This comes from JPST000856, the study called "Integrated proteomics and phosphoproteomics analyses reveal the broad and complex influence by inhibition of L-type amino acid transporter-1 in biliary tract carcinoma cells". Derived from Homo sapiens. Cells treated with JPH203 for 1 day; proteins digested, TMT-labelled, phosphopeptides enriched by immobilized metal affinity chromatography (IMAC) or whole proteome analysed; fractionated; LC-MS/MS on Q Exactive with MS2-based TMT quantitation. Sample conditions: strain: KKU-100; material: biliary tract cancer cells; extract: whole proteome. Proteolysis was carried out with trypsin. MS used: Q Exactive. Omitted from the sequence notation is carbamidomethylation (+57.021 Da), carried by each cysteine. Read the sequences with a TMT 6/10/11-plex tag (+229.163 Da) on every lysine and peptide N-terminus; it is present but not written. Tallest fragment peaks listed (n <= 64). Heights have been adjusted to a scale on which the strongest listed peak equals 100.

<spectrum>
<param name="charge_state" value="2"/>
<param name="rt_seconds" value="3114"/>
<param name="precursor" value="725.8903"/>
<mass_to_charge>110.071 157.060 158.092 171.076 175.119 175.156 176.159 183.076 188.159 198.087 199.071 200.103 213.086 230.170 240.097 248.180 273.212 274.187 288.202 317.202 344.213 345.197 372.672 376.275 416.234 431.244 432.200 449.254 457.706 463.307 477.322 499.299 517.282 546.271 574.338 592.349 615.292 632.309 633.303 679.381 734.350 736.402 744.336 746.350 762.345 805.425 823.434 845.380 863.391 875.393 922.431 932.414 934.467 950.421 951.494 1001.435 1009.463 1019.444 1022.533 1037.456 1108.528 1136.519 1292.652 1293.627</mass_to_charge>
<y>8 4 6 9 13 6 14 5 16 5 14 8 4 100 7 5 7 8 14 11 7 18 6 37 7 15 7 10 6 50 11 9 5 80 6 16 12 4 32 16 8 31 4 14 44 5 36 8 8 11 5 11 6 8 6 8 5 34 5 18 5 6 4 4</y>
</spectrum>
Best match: DATNDQ[Deamidated]VTK (confidence 0.80)
Precursor neutral mass: 1449.766 Da
Ion assignments: whole tag at 230.170, y1 at 376.275, b1 at 345.197, b5 at 746.350, b6 at 875.393, a1 at 317.202, y2 at 477.322, b2 at 416.234, y4-18^2 at 344.213, b3 at 517.282